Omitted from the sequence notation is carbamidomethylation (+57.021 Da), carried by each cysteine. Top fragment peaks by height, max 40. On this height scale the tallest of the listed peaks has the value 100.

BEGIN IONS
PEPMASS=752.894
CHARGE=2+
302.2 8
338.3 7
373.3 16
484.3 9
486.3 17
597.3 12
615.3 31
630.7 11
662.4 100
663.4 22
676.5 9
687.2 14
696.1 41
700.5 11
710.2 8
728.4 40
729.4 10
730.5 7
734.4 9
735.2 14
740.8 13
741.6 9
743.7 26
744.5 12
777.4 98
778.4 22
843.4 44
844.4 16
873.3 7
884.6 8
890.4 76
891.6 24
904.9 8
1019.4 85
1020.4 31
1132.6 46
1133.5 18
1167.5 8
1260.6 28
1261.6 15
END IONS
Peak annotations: 338.3 = y_2 +YR, 662.4 = y_5 +PNL, 777.4 = y_6 +D, 890.4 = y_7 +L, 1019.4 = y_8 +E, 1132.6 = y_9 +L, 1260.6 = y_11 +GA, 630.7 = y_11 2+, 302.2 = b_3 +MIG, 373.3 = b_4 +A, 486.3 = b_5 +L, 615.3 = b_6 +E, 728.4 = b_7 +L, 843.4 = b_8 +D, 1167.5 = b_11 +PNL, 873.3 = y_7-NH3, 597.3 = b_6-H2O, 743.7 = precursor-H2O 2+, 663.4 = y_5 iso1, 729.4 = b_7 iso1, 778.4 = y_6 iso1, 844.4 = b_8 iso1, 891.6 = y_7 iso1, 1020.4 = y_8 iso1, 1133.5 = y_9 iso1, 1261.6 = y_11 iso1
Plausible peptides:
#1 MIGALELDPNLYR	firm, 99%
Modified residues: none | Elemental formula: C67H109N17O20S | Theoretical neutral mass: 1503.7755 Da | Bonds covered: 8 of 12 | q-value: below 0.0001 | Source protein: Myosin heavy chain, non-muscle (CGI_10008717, K1QXX7) | Species: Magallana gigas | Residues whose order the peaks leave open: M1-I2, P9-L11, Y12-R13

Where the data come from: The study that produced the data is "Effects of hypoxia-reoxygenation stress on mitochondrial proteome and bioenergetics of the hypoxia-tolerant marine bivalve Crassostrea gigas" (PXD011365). The sample analysed here came from Magallana gigas. enzyme=trypsin. Expect fragment mass errors of up to 0.5 m/z.